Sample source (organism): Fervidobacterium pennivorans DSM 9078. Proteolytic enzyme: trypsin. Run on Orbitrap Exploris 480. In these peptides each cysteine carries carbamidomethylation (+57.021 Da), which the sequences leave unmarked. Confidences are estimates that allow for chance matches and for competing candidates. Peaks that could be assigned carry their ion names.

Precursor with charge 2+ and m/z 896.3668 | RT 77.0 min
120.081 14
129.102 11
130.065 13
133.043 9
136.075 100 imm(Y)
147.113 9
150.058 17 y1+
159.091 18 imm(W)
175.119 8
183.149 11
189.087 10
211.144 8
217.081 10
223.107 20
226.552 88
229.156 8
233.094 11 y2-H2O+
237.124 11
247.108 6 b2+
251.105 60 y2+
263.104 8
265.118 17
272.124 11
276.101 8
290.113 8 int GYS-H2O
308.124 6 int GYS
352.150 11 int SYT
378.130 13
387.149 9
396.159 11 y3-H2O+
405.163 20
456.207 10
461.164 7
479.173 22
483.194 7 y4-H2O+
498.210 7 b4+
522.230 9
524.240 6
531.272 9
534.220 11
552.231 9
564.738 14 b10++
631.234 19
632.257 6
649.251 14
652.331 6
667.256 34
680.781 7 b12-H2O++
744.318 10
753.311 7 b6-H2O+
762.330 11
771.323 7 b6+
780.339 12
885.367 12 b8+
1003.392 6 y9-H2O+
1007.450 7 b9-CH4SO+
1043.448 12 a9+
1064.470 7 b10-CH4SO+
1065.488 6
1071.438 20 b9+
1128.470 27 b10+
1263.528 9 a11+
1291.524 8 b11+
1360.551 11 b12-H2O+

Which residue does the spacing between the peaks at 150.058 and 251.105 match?
The peaks are 101.047 apart, matching threonine (T) with residue mass 101.048.

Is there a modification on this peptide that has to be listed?
The answer is yes: oxidation on M2.

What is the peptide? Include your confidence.
VM[Oxidation]NHSWGGWGYSYTM (confidence 98%)